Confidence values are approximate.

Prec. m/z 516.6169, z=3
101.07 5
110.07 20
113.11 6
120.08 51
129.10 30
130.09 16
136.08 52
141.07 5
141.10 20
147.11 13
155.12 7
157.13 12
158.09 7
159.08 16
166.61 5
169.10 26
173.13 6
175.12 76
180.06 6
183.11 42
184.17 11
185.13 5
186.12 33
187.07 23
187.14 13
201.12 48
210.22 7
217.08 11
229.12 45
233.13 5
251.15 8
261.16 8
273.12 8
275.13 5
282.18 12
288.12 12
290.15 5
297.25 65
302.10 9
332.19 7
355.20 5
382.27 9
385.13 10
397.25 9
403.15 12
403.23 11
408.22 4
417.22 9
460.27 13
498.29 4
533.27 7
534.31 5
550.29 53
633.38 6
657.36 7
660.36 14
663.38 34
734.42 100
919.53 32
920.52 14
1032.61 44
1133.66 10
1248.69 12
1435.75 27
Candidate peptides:
1. LDADTLK(+57.02)AIFLDR | 0.90
Formula: C69H114N18O22 | Theoretical neutral mass: 1546.8355 Da | Error: -4.3 ppm | Bonds covered: 11 of 12
Interpreted peaks: 175.12 y1, 290.15 y2, 403.23 y3, 550.29 y4, 663.38 y5, 332.19 y5²⁺, 734.42 y6, 919.53 y7, 460.27 y7²⁺, 1032.61 y8, 1133.66 y9, 1248.69 y10, 660.36 y11²⁺, 229.12 b2, 158.09 y1-NH3, 273.12 y2-NH3, 533.27 y4-NH3, 201.12 a2, 157.13 internal AI-CO, 159.08 internal DA-CO, 185.13 internal AI, 187.07 internal DA, 217.08 internal DT, 261.16 internal IF, 288.12 internal ADT, 302.10 internal DAD, 403.15 internal DADT, 120.08 imm(F)

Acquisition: Digestion enzyme: trypsin. The instrument was Q Exactive. Multiply charged fragments may be listed at their singly charged m/z, since the data were charge-deconvoluted.